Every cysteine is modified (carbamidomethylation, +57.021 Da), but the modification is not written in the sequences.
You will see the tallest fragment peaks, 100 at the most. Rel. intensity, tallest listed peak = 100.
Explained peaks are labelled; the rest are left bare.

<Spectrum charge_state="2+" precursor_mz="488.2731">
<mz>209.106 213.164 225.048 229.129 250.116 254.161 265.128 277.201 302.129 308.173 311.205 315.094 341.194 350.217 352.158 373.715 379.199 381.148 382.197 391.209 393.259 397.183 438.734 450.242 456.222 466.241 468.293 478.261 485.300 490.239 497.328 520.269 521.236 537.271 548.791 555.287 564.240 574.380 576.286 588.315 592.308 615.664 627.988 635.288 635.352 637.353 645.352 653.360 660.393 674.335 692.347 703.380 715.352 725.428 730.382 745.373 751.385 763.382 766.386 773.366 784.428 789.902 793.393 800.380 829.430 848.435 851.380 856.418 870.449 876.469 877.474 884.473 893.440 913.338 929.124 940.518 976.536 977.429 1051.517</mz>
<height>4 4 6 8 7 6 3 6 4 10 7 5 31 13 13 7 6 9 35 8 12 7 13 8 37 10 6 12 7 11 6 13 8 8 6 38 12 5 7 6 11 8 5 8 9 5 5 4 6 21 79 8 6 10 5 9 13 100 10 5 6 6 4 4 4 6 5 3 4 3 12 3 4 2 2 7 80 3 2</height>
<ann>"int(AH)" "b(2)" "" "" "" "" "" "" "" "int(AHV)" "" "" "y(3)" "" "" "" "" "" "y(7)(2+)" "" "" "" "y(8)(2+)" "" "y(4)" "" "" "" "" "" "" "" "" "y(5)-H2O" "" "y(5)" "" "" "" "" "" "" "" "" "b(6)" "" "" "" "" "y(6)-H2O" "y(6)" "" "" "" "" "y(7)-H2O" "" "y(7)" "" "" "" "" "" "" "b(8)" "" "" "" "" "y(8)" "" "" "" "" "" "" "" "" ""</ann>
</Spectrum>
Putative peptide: VIAHVDHGK (0.95); else VLAHVDHGK (0.05)
These differ only by I and L, which have the same mass.
PTMs: none
Monoisotopic mass: 974.5298 Da
Error: +1.9 ppm
Backbone bonds with an ion: 7 of 8
Measured neutral mass: 974.532 Da
Specificity: one end was not made by the enzyme

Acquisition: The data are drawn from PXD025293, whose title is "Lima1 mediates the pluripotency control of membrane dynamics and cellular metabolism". Sample origin: Mus musculus. The study examines the role of Lima1 in mouse embryos and pluripotent stem cells, including its control by the naive pluripotency circuit and its function in membrane blebbing and mitochondrial energetics. This proteomics dataset identifies potential Lima1 interactors by proximity-dependent biotinylation followed by enrichment of biotinylated peptides. Recorded for this sample: treatment: proximity-dependent biotinylation of Lima1 interactors; extract: anti-biotin antibody enrichment of biotinylated peptides. enzyme=trypsin. Note that the instrument was timsTOF Pro. Fragments with a clear isotope pattern were recalculated as singly charged ions.